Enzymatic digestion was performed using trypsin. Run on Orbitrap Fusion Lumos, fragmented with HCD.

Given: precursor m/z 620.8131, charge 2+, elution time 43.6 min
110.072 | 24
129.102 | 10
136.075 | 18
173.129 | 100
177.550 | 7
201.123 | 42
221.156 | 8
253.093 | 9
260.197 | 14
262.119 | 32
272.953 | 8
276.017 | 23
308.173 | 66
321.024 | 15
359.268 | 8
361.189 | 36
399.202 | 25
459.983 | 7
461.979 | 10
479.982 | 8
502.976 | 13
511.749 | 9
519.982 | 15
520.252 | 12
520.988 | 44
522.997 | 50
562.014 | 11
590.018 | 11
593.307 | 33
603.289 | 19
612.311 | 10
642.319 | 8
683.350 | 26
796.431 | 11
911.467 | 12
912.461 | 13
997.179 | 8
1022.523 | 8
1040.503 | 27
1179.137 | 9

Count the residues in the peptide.
A total of 11 residues.

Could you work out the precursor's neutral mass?
(m/z − 1.00728) × 2 = 1239.612 Da.

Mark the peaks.
110.072: Imm-H | 129.102: y1-H2O | 173.129: a2 | 201.123: b2 | 399.202: y3 | 511.749: y9-H2O++ | 612.311: y5 | 683.350: y6 | 796.431: y7 | 911.467: y8 | 1040.503: y9

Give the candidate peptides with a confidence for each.
1) TVEDIANVHDK (prob. 99%)